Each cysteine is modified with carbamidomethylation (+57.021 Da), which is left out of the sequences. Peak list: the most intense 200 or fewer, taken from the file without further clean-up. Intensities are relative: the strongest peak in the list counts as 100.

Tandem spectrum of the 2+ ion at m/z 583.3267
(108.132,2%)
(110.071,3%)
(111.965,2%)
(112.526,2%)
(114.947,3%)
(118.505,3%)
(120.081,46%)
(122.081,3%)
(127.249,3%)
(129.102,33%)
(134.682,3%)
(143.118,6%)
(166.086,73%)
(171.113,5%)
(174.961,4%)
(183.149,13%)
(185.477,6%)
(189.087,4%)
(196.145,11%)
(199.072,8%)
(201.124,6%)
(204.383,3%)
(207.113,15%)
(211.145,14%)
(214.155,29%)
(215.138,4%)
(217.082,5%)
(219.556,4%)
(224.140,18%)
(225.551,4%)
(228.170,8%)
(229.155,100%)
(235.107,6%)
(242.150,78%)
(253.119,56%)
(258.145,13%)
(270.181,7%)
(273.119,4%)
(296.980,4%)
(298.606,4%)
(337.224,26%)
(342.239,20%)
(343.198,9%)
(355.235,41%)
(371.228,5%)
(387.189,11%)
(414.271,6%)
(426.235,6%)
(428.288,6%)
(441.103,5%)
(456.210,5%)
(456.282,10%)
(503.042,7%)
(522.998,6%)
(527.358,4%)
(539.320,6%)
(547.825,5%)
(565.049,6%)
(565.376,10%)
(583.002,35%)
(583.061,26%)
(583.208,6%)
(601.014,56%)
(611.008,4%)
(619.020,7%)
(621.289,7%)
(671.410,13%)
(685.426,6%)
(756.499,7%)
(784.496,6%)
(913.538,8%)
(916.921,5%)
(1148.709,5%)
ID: VKSVISGLESF
How sure: very high
Monoisotopic mass: 1164.6390 Da | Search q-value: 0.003 | Precursor neutral mass: 1164.639 Da | Cleavage: one end was not made by the enzyme | Stretches of unproven order: V1-K2, S3-V4, S6-G7
Explained peaks:
166.086 y1
253.119 y2
228.170 b2
414.271 b4
527.358 b5
671.410 b7
784.496 b8
913.538 b9
235.107 y2-H2O
621.289 y6-H2O
211.145 b2-NH3
756.499 a8
258.145 int(ISG)
371.228 int(ISGL)
387.189 int(SGLE)
428.288 int(KSVI)
120.081 F immonium

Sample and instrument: Sample organism: Caenorhabditis elegans. The sample was digested using chymotrypsin.